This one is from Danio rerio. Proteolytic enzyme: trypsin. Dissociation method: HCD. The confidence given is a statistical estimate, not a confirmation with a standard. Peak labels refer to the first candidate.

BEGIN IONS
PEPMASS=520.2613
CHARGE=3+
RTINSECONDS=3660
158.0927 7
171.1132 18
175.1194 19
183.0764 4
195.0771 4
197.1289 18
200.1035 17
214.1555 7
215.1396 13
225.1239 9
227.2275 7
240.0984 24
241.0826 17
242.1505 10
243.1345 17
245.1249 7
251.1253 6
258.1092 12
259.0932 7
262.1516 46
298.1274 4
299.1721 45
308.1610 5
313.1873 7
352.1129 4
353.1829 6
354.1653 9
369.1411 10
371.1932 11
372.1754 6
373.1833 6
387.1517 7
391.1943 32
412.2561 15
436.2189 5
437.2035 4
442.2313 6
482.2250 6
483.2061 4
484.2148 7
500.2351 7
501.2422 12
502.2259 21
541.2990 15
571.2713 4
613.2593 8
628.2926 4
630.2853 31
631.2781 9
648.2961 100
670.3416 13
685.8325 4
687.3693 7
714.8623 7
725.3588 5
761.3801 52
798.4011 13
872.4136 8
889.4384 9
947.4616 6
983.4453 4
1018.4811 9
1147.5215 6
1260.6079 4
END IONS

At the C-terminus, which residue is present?
R, arginine.

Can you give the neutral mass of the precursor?
Subtract 1.00728 from the m/z and multiply the result by 3: 1557.762 Da.

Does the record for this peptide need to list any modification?
Modifications to report: none.

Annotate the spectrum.
y(1)-NH3 158.0927, b(2) 171.1132, y(1) 175.1194, internal AQ 200.1035, internal QL-CO 214.1555, internal LE-CO 215.1396, internal LE-H2O 225.1239, internal EQ-H2O 240.0984, internal EE-H2O 241.0826, internal QL 242.1505, internal LE 243.1345, y(2)-NH3 245.1249, y(4)-H2O²⁺ 251.1253, internal EQ 258.1092, internal EE 259.0932, y(2) 262.1516, b(3) 299.1721, internal AQL 313.1873, internal QLE-H2O 353.1829, internal LEE-H2O 354.1653, internal EEQ-H2O 369.1411, internal QLE 371.1932, internal LEE 372.1754, y(3)-H2O 373.1833, internal EEQ 387.1517, y(3) 391.1943, b(4) 412.2561, y(7)-H2O²⁺ 436.2189, internal AQLE 442.2313, internal QLEE 500.2351, y(4)-H2O 501.2422, y(4)-NH3 502.2259, b(5) 541.2990, y(5)-H2O 630.2853, y(5) 648.2961, b(6) 670.3416, y(11)-H2O²⁺ 685.8325, y(6) 761.3801, b(7) 798.4011, y(7)-NH3 872.4136, y(7) 889.4384, y(8) 1018.4811, y(9) 1147.5215, y(10) 1260.6079

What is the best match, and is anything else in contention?
1) VAQLEEQLEQESR - very high

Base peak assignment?
That's y(5) at m/z 648.2961, in other words the last 5 residues (EQESR), charge 1+.

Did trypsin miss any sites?
Missed sites: 0.